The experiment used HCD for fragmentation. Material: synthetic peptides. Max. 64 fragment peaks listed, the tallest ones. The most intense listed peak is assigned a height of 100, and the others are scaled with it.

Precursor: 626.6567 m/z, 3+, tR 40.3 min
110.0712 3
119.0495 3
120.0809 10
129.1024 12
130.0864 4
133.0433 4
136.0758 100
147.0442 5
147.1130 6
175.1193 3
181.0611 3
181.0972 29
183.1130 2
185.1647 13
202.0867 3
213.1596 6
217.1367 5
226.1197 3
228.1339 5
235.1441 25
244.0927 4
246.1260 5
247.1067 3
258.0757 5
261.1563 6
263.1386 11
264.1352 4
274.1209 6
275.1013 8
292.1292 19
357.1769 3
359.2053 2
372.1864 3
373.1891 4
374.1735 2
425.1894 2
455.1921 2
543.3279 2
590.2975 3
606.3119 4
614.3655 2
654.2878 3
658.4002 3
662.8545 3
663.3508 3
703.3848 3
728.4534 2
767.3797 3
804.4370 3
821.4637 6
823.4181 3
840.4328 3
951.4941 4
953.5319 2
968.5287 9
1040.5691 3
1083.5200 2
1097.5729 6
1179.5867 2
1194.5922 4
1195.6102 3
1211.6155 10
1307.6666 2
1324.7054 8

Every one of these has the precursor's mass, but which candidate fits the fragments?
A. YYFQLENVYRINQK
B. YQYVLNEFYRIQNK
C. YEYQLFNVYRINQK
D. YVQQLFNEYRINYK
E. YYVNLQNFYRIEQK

YQYVLNEFYRIQNK, candidate B.

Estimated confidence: 99%
Ion assignments: 120.08 (immonium F); 129.10 (y1-H2O); 130.09 (y1-NH3); 136.08 (immonium Y); 147.11 (y1); 185.16 (internal VL-CO); 213.16 (internal VL); 228.13 (internal LN); 235.14 (internal YV-CO); 244.09 (internal NE); 261.16 (y2); 263.14 (internal YV); 264.14 (a2); 274.12 (b2-H2O); 275.10 (b2-NH3); 292.13 (b2); 357.18 (internal LNE); 372.19 (y3-NH3); 455.19 (b3); 606.31 (y9++); 658.40 (y5); 662.85 (y10++); 663.35 (y10++ iso1); 703.38 (y11-H2O++); 804.44 (y6-NH3); 821.46 (y6); 968.53 (y7); 1097.57 (y8); 1194.59 (y9-NH3); 1211.62 (y9); 1307.67 (y10-NH3); 1324.71 (y10)